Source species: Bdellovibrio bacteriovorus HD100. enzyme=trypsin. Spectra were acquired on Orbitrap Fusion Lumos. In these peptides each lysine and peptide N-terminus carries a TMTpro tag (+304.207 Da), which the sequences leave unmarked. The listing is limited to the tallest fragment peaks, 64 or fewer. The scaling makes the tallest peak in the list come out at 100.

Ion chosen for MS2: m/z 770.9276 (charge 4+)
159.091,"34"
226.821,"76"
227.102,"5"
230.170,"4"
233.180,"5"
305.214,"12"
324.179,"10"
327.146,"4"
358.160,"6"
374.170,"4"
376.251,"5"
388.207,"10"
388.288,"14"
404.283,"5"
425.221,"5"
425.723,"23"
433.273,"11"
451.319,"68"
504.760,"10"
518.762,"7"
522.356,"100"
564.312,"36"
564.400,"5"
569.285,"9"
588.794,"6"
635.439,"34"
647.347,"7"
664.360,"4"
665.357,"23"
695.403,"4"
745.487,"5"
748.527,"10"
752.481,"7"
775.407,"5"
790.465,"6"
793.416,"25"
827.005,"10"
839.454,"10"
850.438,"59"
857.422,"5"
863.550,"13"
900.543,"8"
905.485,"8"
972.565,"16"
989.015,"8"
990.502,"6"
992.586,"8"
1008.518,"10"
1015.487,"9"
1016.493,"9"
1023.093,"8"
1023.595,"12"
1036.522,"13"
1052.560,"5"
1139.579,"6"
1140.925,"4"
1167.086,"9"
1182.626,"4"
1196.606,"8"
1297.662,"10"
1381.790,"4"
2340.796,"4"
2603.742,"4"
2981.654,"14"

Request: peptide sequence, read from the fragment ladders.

A neutral mass of 3079.681 Da follows from the precursor at m/z 770.9276 with charge 4+.

Beginning at water plus a proton (19.018), read the y ions from the C-terminus:
y1 451.319: +432.301 = K(+304.21)
y2 522.356: +71.037 = A
y3 635.439: +113.083 = L/I
y4 748.527: +113.088 = L/I
y5 863.550: +115.023 = D
y6 992.586: +129.036 = E
Taking the last y ion from MH+ leaves 2088.10 = residues left unassigned

b series, reading in from the N-terminus, initial value a proton (1.007):
b1 376.251: +375.244 = A with the terminal +304.21
b2 433.273: +57.022 = G
b3 564.312: +131.039 = M
b4 665.357: +101.045 = T
b5 793.416: +128.059 = Q
b6 850.438: +57.022 = G
b7 1036.522: +186.084 = W

Given the precursor mass, the b ion at 1036.522 and the y ion at 992.586 break bonds that are 1052.59 apart: residues left unassigned

Result: AGMTQGW(1052.59 Da)EDLLAK, incomplete where a mass is shown. Leu and Ile weigh the same, so both are written L.

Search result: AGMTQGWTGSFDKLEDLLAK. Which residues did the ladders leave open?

TGSFDK(+304.21)L weighs 1052.583, for the gap of 1052.59.
Total: 3079.683 Da calculated, 3079.681 Da from the precursor.

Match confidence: confident, 99%
Assigned peaks: 159.09 (immonium W), 305.21 (intact tag), 358.16 (LED internal), 376.25 (b1), 433.27 (b2), 451.32 (y1), 522.36 (y2), 564.31 (b3), 635.44 (y3), 647.35 (b4-H2O), 665.36 (b4), 695.40 (FDK internal), 748.53 (y4), 775.41 (b5-H2O), 790.47 (DKLE internal), 793.42 (b5), 827.01 (y9++), 850.44 (b6), 863.55 (y5), 900.54 (y10++), 972.57 (y12++), 992.59 (y6), 1008.52 (a7), 1023.09 (y13++), 1023.60 (y13++ isotope), 1036.52 (b7), 1167.09 (b16++)